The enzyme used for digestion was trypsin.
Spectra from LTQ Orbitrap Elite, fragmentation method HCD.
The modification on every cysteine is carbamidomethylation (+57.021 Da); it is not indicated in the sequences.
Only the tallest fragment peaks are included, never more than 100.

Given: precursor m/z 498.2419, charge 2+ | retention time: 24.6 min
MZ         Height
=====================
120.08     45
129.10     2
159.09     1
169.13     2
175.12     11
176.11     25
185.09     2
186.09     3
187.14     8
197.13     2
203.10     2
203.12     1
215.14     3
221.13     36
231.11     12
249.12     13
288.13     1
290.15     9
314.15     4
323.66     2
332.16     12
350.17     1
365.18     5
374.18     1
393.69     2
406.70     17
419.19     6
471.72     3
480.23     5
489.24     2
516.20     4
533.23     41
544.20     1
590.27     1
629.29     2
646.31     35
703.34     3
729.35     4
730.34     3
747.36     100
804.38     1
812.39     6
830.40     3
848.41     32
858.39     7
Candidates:
1. FTTLNEDR - 0.99
Modified residues: none | Formula: C42H66N12O16 | Theoretical neutral mass: 994.4720 Da | Error: -2.7 ppm | Share of listed intensity explained: 81% | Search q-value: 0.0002 | Observed mass: 994.469 Da | Order not shown by the fragments: none
Fragment annotation: 175.12: y1+ +R, 290.15: y2+ +D, 419.19: y3+ +E, 533.23: y4+ +N, 646.31: y5+ +L, 323.66: y5++, 747.36: y6+ +T, 374.18: y6++, 848.41: y7+ +T, 249.12: b2+ +FT, 350.17: b3+ +T, 516.20: y4-NH3+, 629.29: y5-NH3+, 729.35: y6-H2O+, 365.18: y6-H2O++, 830.40: y7-H2O+, 231.11: b2-H2O+, 332.16: b3-H2O+, 221.13: a2+, 489.24: prec-H2O++, 187.14: int(TL-CO), 197.13: int(TL-H2O), 215.14: int(TL), 120.08: immonium F